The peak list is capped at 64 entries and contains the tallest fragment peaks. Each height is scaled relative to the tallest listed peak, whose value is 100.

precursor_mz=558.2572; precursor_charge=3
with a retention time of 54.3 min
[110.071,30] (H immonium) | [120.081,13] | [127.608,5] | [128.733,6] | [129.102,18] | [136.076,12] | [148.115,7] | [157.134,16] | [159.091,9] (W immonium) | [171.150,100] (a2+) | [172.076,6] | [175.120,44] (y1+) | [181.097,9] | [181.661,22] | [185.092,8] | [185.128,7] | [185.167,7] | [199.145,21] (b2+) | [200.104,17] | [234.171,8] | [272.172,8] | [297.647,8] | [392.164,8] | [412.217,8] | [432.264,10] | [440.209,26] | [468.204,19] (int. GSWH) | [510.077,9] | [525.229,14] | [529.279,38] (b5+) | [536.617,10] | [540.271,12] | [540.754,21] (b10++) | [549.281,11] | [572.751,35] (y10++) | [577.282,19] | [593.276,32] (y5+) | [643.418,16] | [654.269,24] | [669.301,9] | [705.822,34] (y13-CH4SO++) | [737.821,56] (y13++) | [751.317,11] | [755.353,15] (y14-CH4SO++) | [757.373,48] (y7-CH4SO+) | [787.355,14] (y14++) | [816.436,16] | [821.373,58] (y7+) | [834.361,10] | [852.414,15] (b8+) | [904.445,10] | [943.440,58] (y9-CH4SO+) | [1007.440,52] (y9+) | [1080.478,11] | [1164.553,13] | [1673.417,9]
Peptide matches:
- VVGSWHGEPMPM[+15.9949]SSR: likely
- VVGSWHGEPM[+15.9949]PMSSR: unlikely
These differ only in where the modification sits.
Taxon: Mycobacterium tuberculosis

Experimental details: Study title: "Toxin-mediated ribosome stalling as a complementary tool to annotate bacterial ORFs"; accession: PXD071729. Source species: Mycobacterium tuberculosis H37Rv. The proteins underwent trypsin digestion. The experiment used Orbitrap Eclipse as its mass spectrometer.